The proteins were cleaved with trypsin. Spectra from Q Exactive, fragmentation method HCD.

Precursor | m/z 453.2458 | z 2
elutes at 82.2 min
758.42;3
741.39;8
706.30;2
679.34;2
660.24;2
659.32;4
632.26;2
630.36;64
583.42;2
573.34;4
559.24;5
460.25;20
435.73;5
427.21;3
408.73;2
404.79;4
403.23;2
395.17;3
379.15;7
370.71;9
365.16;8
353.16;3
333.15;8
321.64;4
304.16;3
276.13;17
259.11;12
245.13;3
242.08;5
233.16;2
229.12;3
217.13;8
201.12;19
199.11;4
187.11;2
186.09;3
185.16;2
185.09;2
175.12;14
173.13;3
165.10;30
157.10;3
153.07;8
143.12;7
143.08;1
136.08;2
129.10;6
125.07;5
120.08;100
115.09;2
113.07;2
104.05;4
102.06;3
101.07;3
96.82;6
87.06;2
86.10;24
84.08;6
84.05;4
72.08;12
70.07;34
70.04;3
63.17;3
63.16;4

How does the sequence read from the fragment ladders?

The uncharged mass of the precursor at m/z 453.2458 (2+) is 904.477 Da.

y series (read from the C-terminus; start 19.018, water plus a proton):
y1 175.12: +156.10 = R
y2 304.16: +129.04 = E
y3 403.23: +99.07 = V
y4 460.25: +57.02 = G
y5 573.34: +113.09 = L/I
y6 630.36: +57.02 = G
y7 758.42: +128.06 = Q
Last y ion to whole peptide (MH+): 147.06 = F

Take a proton (1.007) as the start and read the b series from the N-terminus:
b2 276.13: +275.12 = maybe F + Q, or K + M(+15.99); order not shown
b3 333.15: +57.02 = G

Calculated mass 904.477 Da; matched peptide FQGIGVER. Caveat: nothing in these steps tells L from I.

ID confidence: almost certain, 99%
Fragment ions: y1 175.12, y2 304.16, y3 403.23, y4 460.25, y5 573.34, y6 630.36, y7 758.42, b2 276.13, b3 333.15, y7-NH3 741.39, y7-H2O^2+ 370.71, b2-NH3 259.11, internal GV-CO 129.10, internal GV 157.10, internal VE-CO 201.12, internal VE 229.12, V immonium 72.08, E-H2O immonium 84.05, L/I immonium 86.10, Q immonium 101.07, E immonium 102.06, F immonium 120.08